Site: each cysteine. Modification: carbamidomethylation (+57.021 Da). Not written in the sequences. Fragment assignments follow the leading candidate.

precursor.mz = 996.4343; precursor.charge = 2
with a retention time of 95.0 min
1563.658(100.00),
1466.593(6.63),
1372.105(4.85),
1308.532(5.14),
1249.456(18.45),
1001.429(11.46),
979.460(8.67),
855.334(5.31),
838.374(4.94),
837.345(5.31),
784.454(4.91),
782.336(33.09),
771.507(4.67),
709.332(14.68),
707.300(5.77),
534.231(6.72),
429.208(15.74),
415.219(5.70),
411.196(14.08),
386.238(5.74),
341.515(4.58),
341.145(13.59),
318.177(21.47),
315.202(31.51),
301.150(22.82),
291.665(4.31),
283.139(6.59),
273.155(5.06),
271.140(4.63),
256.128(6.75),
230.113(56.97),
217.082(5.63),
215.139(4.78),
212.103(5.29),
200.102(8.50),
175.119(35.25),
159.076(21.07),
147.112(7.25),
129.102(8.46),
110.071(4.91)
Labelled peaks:
- 147.112: y1
- 315.202: y3
- 386.238: y4
- 709.332: y6
- 838.374: y7
- 1001.429: y8
- 1308.532: y10
- 1466.593: y12
- 1563.658: y13
- 782.336: y13++
- 159.076: b2
- 230.113: b3
- 301.150: b4
- 429.208: b5
- 129.102: y1-H2O
- 212.103: b3-H2O
- 283.139: b4-H2O
- 411.196: b5-H2O
- 273.155: a4
- 200.102: internal AQ
- 256.128: internal PGT
- 271.140: internal AAQ
Sequence: TGAAQPGTCFYECYAPAK
ID confidence: 99%
Mods: only the fixed ones
Molecular formula: C87H126N22O28S2
Error: -0.6 ppm
Matched intensity: 71%
Backbone bonds with an ion: 12 of 17
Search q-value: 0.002
Measured neutral mass: 1990.854 Da
Peptide ends: one end was not made by the enzyme

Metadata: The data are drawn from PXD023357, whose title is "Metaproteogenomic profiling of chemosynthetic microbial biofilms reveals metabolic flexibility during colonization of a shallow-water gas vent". Recorded for this sample: organism: microbial mat metagenome (Epsilon- and Gammaproteobacteria); material: filamentous microbial biofilm; setting: shallow-water marine gas vent, about 3 m depth; extract: total protein, Laemmli buffer and urea, in-gel trypsin digest; method: label-free nanoLC-MS/MS, C18, Q Exactive HF, data-dependent acquisition. Peptides were generated by digestion with trypsin.